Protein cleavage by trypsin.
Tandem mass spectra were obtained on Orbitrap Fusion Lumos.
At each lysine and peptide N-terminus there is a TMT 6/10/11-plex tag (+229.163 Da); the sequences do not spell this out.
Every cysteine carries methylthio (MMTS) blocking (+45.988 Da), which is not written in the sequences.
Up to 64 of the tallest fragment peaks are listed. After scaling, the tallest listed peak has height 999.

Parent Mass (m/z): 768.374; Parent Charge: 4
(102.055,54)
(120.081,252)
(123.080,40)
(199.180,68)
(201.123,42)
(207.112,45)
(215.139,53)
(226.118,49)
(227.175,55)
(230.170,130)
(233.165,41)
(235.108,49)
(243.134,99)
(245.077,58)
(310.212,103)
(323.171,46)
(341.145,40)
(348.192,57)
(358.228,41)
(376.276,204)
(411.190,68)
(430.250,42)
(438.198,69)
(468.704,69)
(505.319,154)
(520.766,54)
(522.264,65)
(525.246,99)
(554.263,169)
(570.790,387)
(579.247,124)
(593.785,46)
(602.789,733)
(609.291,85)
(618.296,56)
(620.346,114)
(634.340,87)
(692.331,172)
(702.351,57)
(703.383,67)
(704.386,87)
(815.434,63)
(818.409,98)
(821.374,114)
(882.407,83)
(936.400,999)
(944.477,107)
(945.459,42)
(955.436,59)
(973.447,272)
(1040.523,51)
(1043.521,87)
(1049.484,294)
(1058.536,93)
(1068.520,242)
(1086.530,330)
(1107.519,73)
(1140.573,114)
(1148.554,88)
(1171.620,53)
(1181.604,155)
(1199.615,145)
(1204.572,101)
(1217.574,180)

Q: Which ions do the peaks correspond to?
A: 102.055 imm E; 120.081 imm F; 199.180 internal II-CO; 207.112 internal SF-CO; 215.139 internal LE-CO; 226.118 internal PQ; 227.175 internal II; 230.170 intact tag; 235.108 internal SF; 243.134 internal LE; 245.077 internal ED; 323.171 internal PPQ; 341.145 internal PQD; 348.192 internal SFI; 376.276 y(1); 430.250 b(2); 438.198 internal PPQD; 505.319 y(2); 522.264 y(7)-CH4SO²⁺; 554.263 y(7)²⁺; 570.790 y(8)-CH4SO²⁺; 579.247 b(3); 593.785 y(8)-H2O²⁺; 602.789 y(8)²⁺; 620.346 y(3); 692.331 b(4); 703.383 y(4)-CH4SO; 818.409 y(5)-CH4SO; 821.374 b(5); 882.407 y(5); 936.400 b(6); 1043.521 y(7)-CH4SO; 1049.484 b(7); 1107.519 y(7); 1140.573 y(8)-CH4SO; 1148.554 b(8); 1204.572 y(8); 1217.574 b(9)-H2O

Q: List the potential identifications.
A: AECLEDLVSFIIEEPPQDM[+15.9949]DEK - 99%

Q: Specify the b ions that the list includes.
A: b2, b3, b4, b5, b6, b7 and b8.